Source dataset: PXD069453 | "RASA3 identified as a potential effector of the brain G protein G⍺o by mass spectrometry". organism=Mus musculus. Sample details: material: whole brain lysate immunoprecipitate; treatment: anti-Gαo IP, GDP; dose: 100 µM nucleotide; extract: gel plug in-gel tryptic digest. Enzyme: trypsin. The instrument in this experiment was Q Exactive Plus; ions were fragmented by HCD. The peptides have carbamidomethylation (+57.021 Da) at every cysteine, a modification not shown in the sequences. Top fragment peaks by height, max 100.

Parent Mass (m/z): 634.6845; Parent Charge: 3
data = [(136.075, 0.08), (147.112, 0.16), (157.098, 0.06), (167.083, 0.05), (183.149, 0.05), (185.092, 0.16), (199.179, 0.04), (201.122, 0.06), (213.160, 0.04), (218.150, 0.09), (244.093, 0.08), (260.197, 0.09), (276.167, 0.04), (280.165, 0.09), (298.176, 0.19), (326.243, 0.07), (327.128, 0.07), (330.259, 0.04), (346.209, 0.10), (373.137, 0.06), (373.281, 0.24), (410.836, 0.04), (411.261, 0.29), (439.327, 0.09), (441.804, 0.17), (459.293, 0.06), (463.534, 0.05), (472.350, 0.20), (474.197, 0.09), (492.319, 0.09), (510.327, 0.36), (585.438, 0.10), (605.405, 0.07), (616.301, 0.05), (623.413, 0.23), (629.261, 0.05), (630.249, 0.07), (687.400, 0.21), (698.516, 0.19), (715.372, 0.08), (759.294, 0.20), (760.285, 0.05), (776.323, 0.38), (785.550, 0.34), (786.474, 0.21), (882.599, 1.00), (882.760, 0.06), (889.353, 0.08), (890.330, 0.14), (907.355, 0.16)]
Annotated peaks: {"147.112": "y1", "157.098": "internal PS-CO", "167.083": "internal PS-H2O", "185.092": "internal PS", "201.122": "internal SI", "213.160": "internal LV", "244.093": "internal NE", "260.197": "y2", "280.165": "internal LPS-H2O", "298.176": "internal LPS", "326.243": "internal ILV", "373.137": "internal NEE", "373.281": "y3", "411.261": "internal LPSI", "439.327": "internal ILVL", "441.804": "y8(2+)", "472.350": "y4", "510.327": "internal PSILV", "585.438": "y5", "623.413": "internal PSILVL", "629.261": "b6-H2O", "630.249": "b6-NH3", "698.516": "y6", "759.294": "b7-NH3", "776.323": "b7", "785.550": "y7", "882.599": "y8", "889.353": "b8-H2O", "890.330": "b8-NH3", "907.355": "b8"}
ID: FGAQNEEMLPSILVLLK
Reliability: 99%
Molecular formula: C87H144N20O25S; Theoretical neutral mass: 1901.0332 Da; Explained intensity: 77%; Bond coverage: 10 of 16; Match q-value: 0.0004; Protein match: Coatomer subunit gamma-1 (Copg1, Q9QZE5); Observed mass: 1901.032 Da; Order not shown by the fragments: F1-E7
Probably co-isolated: KLPNDFLTSVVDLIGAAK [z=3] - y2 218.150, y4 346.209, y5 459.293, y7 687.400, b6 715.372, y8 786.474